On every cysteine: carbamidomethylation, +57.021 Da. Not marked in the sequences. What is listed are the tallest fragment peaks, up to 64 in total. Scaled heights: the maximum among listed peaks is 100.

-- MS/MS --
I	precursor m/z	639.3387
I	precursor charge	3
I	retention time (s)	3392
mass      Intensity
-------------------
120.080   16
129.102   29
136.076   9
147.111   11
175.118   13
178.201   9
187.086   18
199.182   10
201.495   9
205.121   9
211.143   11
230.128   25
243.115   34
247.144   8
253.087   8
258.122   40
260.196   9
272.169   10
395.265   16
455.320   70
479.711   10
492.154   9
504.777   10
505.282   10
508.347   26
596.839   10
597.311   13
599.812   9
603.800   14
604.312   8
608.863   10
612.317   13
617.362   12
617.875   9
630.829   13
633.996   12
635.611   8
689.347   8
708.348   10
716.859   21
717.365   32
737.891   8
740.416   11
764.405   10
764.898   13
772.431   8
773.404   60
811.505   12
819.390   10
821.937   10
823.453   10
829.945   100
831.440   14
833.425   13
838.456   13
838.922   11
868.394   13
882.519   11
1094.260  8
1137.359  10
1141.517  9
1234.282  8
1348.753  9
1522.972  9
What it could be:
- AWIIQCWWRQVLEK (prob. 0.90)
Chemical formula: C91H134N24O20S; Theoretical neutral mass: 1914.9927 Da; Error: +0.8 ppm; Explained intensity: 35%; Cleavages seen: 4 of 13; Neutral mass: 1914.994 Da
Annotated peaks:
m/z 129.102: y1-H2O
m/z 147.111: y1
m/z 230.128: a2
m/z 258.122: b2
m/z 708.348: y10-NH3^2
m/z 716.859: y10^2
m/z 717.365: y10^2 isotope
m/z 764.405: y11-H2O^2
m/z 764.898: y11-NH3^2
m/z 773.404: y11^2
m/z 829.945: y12^2

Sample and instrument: Sample conditions: run type: standard. MS/MS fragmentation: HCD. The sample consists of synthetic peptides.